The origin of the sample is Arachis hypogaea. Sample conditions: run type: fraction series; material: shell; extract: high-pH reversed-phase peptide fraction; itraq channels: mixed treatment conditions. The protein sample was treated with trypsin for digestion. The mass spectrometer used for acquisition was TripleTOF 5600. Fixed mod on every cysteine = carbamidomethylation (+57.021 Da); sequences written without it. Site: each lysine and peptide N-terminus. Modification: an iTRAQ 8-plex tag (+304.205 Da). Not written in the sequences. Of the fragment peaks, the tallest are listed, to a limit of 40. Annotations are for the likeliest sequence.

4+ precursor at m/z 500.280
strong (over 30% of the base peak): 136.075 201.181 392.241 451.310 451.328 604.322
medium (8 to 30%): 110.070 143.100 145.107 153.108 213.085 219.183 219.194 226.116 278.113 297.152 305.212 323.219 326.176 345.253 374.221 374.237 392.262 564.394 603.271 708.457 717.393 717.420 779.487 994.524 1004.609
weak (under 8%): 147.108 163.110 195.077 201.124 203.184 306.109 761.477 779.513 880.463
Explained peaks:
y1 +K: 451.310
y2 +L: 564.394
y4 +GS: 708.457
y5 +A: 779.487
y7 +PQ: 1004.609
b1 +S: 392.241
b3 +PD: 604.322
b4 +I: 717.420
b5 +Y: 880.463
b6 +N: 994.524
y5-H2O: 761.477
internal SL: 201.124
internal PD: 213.085
internal PQ: 226.116
internal YN: 278.113
internal PQA: 297.152
internal PDIYN: 603.271
immonium Y: 136.075
intact tag: 305.212
Best match: SPDIYNPQAGSLK
Match confidence: high
Could also be: none close
Mods: only the fixed ones
Molecular formula: C75[13C]14H144N22[15N]2O27
Monoisotopic mass: 1997.1043 Da
Matched intensity: 57%
Backbone bonds with an ion: 9 of 12
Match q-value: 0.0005
Order taken from the database: P2-D3, P7-Q8, G10-S11